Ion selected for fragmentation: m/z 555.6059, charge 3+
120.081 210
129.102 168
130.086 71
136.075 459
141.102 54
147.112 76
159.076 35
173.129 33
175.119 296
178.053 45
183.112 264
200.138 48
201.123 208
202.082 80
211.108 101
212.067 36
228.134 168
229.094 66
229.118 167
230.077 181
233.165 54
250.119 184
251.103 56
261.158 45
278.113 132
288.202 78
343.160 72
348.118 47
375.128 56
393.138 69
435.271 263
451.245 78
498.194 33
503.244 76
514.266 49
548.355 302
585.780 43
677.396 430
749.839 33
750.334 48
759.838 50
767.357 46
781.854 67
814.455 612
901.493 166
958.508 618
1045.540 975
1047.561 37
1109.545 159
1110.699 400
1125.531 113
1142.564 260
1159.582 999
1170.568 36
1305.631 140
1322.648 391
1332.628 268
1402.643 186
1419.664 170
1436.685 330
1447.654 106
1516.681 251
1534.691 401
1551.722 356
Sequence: LNN(deam)YNSGSHEIFLR
Confidence in the match: 50%
Also possible: LN(deam)NYNSGSHEIFLR (prob. 50%)
The site of the modification is ambiguous.
Precursor neutral mass: 1663.796 Da
Peak assignments, assuming the first:
120.081 F immonium
136.075 Y immonium
175.119 y1
200.138 a2
202.082 int. NS
211.108 b2-NH3
228.134 b2
230.077 int. NN(deam)
233.165 int. IF-CO
250.119 int. YN-CO
261.158 int. IF
278.113 int. YN
288.202 y2
343.160 b3
393.138 int. NN(deam)Y
435.271 y3
451.245 y7++
514.266 y9-H2O++
548.355 y4
677.396 y5
767.357 y13-H2O++
814.455 y6
901.493 y7
958.508 y8
1045.540 y9
1142.564 y10-NH3
1159.582 y10
1305.631 y11-NH3
1322.648 y11
1419.664 y12-H2O
1534.691 y13-NH3
1551.722 y13

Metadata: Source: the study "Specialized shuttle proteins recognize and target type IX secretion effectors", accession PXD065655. Sample source (organism): Flavobacterium johnsoniae. The sample: strain: CJ1827 (streptomycin-resistant derivative of ATCC 17061); material: cell lysate; medium: Casitone Yeast Extract (CYE); extract: anti-GFP co-immunoprecipitation after DSSO cross-linking. Proteolysis was carried out with trypsin. Measured on Q Exactive Plus. Processing: isotope clusters collapsed and converted to charge 1; other peaks left as measured.